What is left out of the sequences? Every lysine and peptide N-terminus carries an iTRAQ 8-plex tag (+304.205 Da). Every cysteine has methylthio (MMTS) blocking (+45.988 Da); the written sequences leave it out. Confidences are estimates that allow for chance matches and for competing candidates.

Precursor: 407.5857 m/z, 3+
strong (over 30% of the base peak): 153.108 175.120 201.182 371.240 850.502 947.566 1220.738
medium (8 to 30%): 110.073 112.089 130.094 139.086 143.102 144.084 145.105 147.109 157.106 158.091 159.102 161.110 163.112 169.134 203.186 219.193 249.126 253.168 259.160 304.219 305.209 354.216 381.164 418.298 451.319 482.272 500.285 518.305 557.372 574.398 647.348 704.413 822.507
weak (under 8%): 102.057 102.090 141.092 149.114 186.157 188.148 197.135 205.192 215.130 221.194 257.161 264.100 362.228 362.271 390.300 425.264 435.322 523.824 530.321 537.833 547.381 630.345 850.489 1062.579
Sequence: LRFEPVR, near certain
Mods: only the fixed ones | Formula: C49[13C]7H93N16[15N]O13 | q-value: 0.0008 | Observed mass: 1219.735 Da
Assigned peaks: 175.120: y1, 371.240: y3, 500.285: y4, 647.348: y5, 418.298: b1, 574.398: b2, 850.502: b4, 947.566: b5, 523.824: b6^2, 158.091: y1-17, 257.161: y2-17, 354.216: y3-17, 482.272: y4-18, 557.372: b2-17, 390.300: a1, 1220.738: parent

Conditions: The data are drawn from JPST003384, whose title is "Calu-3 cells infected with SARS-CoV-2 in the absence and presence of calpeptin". The sample under study is from Homo sapiens. Sample conditions: strain: Calu-3; material: cells. Digested with trypsin. The instrument used was TripleTOF 5600.